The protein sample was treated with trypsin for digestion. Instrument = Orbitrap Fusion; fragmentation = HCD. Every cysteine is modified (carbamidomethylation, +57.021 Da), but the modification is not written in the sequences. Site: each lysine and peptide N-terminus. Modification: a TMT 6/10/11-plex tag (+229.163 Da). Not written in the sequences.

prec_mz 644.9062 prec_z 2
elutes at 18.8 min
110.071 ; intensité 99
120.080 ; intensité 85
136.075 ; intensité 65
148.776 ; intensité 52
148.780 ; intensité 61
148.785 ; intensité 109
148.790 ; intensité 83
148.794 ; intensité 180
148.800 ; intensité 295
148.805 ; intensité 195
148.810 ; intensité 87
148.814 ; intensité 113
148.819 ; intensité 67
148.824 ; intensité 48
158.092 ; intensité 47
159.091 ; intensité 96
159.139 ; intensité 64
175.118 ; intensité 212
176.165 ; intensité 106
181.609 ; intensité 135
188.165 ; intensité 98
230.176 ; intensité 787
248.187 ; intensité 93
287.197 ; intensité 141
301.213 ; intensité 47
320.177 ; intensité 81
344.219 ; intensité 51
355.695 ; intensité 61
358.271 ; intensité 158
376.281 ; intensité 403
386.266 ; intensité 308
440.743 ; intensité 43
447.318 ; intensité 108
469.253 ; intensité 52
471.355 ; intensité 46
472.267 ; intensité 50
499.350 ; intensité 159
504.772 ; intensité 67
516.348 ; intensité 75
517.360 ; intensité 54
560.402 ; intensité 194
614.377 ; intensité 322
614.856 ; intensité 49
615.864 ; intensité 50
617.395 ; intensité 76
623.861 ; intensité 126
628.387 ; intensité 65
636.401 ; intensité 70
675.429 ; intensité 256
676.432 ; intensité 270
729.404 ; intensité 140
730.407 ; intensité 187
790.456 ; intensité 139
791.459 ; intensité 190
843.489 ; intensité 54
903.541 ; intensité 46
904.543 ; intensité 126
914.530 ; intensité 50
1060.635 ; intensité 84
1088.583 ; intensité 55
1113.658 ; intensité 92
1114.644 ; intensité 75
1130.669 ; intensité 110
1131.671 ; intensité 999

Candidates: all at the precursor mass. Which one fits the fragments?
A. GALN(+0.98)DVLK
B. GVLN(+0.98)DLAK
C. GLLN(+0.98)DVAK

B = GVLN(+0.98)DLAK. b and y ions with a match: 2 for A, 11 for B and 4 for C.

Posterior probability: 99%
Marked peaks: 287.197 (b1), 358.271 (a2), 376.281 (y1), 386.266 (b2), 447.318 (y2), 471.355 (a3), 499.350 (b3), 560.402 (y3), 614.377 (b4), 636.401 (parent-NH3++), 675.429 (y4), 729.404 (b5), 790.456 (y5), 903.541 (y6)